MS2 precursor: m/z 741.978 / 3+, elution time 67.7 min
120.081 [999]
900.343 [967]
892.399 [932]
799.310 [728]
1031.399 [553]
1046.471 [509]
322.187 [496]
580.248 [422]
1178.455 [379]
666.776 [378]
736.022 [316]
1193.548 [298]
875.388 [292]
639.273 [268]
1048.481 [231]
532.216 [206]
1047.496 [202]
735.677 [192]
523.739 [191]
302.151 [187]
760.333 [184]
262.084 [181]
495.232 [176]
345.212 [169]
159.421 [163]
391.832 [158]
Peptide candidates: {"C[+39.9949]IVHSPTNPGFMTC[+57.0215]SDDFR": 0.70}
Observed mass: 2222.912 Da
Annotation: y2 = 322.187, y5 = 639.273, y6 = 799.310, y7 = 900.343, y8 = 1031.399, y9 = 1178.455, y11(2+) = 666.776, b5 = 580.248, b8 = 892.399, b9(2+) = 495.232, b10 = 1046.471, b10(2+) = 523.739, b11 = 1193.548, b7-H2O = 760.333, b8-NH3 = 875.388, internal TC[+57.0215] = 262.084, internal PGF = 302.151, F immonium = 120.081

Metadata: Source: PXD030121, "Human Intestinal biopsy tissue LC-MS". Origin (species): Homo sapiens. The sample: material: colon biopsy tissue; clinical group: severe ulcerative colitis; treatment: none (no infliximab history). Cleaved with trypsin. The fragmentation method was HCD, and the measurements were made on Orbitrap Exploris 480.